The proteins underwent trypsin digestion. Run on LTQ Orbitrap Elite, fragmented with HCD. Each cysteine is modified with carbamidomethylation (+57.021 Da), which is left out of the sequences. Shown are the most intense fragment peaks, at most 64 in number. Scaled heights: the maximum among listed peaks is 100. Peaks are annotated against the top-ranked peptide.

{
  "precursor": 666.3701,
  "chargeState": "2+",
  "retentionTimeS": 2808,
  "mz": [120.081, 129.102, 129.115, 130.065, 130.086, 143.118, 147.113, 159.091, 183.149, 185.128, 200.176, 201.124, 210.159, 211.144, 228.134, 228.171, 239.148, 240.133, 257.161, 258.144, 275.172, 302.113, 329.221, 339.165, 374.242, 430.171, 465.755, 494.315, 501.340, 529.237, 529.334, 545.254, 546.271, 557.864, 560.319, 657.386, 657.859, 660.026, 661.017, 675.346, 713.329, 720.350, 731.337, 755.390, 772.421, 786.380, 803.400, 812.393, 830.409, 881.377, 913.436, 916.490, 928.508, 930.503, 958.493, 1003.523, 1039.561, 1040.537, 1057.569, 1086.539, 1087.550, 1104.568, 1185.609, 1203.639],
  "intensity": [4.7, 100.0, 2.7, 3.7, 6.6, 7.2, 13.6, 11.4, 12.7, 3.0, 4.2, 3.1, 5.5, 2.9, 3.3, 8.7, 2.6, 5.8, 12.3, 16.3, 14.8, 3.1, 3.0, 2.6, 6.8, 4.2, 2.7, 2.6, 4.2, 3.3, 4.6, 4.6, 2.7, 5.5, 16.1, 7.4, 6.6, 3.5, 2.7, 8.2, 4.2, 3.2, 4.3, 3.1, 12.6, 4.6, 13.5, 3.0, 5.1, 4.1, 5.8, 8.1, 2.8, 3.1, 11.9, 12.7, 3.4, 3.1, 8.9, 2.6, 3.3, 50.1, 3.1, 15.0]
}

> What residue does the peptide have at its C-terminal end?
K, that is, lysine.

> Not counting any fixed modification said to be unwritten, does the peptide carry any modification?
No modification to report.

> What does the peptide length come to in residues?
11 amino acid residues.

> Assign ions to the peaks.
y1-H2O = 129.10; y1-NH3 = 130.09; y1 = 147.11; W immonium = 159.09; a2 = 200.18; internal VT = 201.12; b2-H2O = 210.16; b2-NH3 = 211.14; internal VQ = 228.13; b2 = 228.17; y2-H2O = 257.16; y2-NH3 = 258.14; y2 = 275.17; internal DW = 302.11; b3 = 329.22; y3 = 374.24; internal QDW = 430.17; a5 = 501.34; internal QDWV = 529.24; b5 = 529.33; y4 = 560.32; parent-NH3++ = 657.86; y5 = 675.35; b7-NH3 = 755.39; b7 = 772.42; y6-NH3 = 786.38; y6 = 803.40; y7 = 916.49; a8 = 930.50; b8 = 958.49; y8 = 1003.52; b9-H2O = 1039.56; b9-NH3 = 1040.54; b9 = 1057.57; y9-NH3 = 1087.55; y9 = 1104.57; y10 = 1203.64

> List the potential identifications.
KVTSIQDWVQK
How sure: 99%